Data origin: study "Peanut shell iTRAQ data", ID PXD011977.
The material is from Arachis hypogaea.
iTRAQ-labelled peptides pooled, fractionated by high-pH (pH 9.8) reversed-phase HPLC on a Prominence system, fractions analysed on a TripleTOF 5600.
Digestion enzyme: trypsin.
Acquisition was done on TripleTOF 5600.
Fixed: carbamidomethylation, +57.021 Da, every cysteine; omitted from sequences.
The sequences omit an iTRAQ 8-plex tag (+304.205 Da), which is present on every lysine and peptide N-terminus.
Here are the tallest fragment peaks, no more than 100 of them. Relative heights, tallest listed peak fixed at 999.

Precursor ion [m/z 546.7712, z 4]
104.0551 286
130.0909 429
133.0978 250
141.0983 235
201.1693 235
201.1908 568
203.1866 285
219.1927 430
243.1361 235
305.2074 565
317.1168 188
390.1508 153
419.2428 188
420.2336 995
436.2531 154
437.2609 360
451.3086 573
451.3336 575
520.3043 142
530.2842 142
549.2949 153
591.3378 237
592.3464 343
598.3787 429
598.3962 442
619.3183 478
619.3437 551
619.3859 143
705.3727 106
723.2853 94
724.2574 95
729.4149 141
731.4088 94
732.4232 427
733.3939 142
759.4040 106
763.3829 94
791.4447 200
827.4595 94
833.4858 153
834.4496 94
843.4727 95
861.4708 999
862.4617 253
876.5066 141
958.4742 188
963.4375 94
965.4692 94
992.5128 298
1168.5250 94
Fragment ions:
m/z 104.06: Imm-M
m/z 420.23: b1
m/z 520.30: a2
m/z 530.28: b2-H2O
m/z 591.34: a3
m/z 598.38: y2
m/z 619.34: b3
m/z 729.41: y3
m/z 732.42: b4
m/z 843.47: y4
m/z 861.47: b5
m/z 992.51: b6
Hits:
#1 DQALEMFSDNMFK (0.99)
Mods: only the fixed ones
Chemical formula: C82[13C]14H150N22[15N]2O29S2
Monoisotopic mass: 2183.0852 Da
Precursor mass error: -13.5 ppm
Matched intensity: 34%
From protein: threonine--tRNA ligase (Ahy_A05g025339, A0A445D857)
Position in protein: 219-231
Precursor neutral mass: 2183.056 Da